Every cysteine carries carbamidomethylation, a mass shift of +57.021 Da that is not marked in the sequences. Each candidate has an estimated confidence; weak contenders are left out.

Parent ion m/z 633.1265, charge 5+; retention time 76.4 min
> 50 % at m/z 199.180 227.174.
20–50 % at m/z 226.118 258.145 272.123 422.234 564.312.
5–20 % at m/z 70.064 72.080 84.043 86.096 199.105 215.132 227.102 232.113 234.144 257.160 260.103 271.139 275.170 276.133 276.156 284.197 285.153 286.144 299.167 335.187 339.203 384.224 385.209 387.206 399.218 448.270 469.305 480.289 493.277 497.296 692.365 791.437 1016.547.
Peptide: LLGN[Deamidated]VLVCVLAHHFGHDFNPQVQAAFQK via the M+1 peak 0.30; LLGN[Deamidated]VLVCVLAHHFGHDFN[Deamidated]PQVQAAFQK 0.30; LLGNVLVCVLAHHFGHDFN[Deamidated]PQVQAAFQK via the M+1 peak 0.20
Either deamidation, or the instrument picked a heavier isotope.
Labelled peaks for the leading candidate:
275.17 → y2 +QK
422.23 → y3 +F
493.28 → y4 +A
564.31 → y5 +A
692.37 → y6 +Q
791.44 → y7 +V
1016.55 → y9 +PQ
227.17 → b2 +LL
284.20 → b3 +G
399.22 → b4 +N[Deamidated]
257.16 → y2-H2O
258.15 → y2-NH3
480.29 → b5-H2O
199.18 → a2
226.12 → int PQ
260.10 → int VC
271.14 → int QAA
272.12 → int GN[Deamidated]V
276.13 → int FQ
299.17 → int VQA
385.21 → int LGN[Deamidated]V
70.06 → immonium P
72.08 → immonium V
84.04 → immonium Q-NH3
86.10 → immonium L/I

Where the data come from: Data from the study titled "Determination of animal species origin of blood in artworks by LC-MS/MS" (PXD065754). Sample details: extract: tryptic peptide digest. Proteolytic enzyme: trypsin. The instrument was timsTOF HT.